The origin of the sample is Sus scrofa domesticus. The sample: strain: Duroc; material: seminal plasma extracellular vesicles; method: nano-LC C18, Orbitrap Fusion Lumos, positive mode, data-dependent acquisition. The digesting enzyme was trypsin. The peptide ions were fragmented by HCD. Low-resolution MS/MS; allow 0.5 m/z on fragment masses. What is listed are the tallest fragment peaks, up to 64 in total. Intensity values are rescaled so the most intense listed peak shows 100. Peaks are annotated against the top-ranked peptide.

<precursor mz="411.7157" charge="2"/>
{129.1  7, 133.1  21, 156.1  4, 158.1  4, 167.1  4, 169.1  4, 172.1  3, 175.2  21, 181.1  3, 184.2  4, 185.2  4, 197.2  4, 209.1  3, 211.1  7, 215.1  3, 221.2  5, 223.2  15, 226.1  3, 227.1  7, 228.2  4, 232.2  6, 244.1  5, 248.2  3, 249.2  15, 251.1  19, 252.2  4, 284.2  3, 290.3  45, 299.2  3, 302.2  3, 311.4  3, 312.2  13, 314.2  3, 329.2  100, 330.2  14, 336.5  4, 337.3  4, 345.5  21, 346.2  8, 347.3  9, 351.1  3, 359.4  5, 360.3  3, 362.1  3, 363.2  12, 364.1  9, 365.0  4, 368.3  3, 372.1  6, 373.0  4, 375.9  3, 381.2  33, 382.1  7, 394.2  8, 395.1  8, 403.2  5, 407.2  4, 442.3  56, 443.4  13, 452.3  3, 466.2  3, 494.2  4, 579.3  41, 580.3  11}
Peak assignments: {"y1-NH3": 158.1, "y1": 175.2, "y2-NH3": 215.1, "b2-H2O": 226.1, "b2-NH3": 227.1, "y2": 232.2, "b2": 244.1, "y5++": 290.3, "y3-NH3": 312.2, "y3": 329.2, "b3-H2O": 363.2, "b3": 381.2, "b3 13C": 382.1, "y4": 442.3, "y4 13C": 443.4, "b4": 494.2, "y5": 579.3, "y5 13C": 580.3}
Potential peptides: {"DQHLPGR": "99%"}
PTMs: none; Formula: C34H55N13O11; Precursor error: +3.0 ppm; Matched intensity: 58%; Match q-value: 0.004; Order not shown by the fragments: D1-Q2